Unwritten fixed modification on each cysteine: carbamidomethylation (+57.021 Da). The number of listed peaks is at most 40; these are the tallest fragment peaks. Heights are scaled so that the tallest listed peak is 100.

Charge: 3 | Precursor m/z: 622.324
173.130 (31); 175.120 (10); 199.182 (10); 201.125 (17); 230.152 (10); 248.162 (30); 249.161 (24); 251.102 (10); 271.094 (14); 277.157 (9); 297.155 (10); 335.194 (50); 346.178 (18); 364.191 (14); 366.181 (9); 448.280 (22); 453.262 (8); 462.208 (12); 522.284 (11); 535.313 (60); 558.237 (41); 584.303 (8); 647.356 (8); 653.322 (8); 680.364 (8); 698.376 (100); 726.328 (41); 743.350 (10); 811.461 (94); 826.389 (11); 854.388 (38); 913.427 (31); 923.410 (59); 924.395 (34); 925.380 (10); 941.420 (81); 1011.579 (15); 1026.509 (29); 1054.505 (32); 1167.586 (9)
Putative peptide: not identified

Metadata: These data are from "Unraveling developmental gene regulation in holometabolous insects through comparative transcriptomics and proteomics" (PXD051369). The sample was sourced from Bombyx mori. The sample: material: whole animal; time: egg, freshly laid (white); stage: egg. The digesting enzyme was trypsin. MS2 spectra: HCD, acquired on Orbitrap Exploris 480.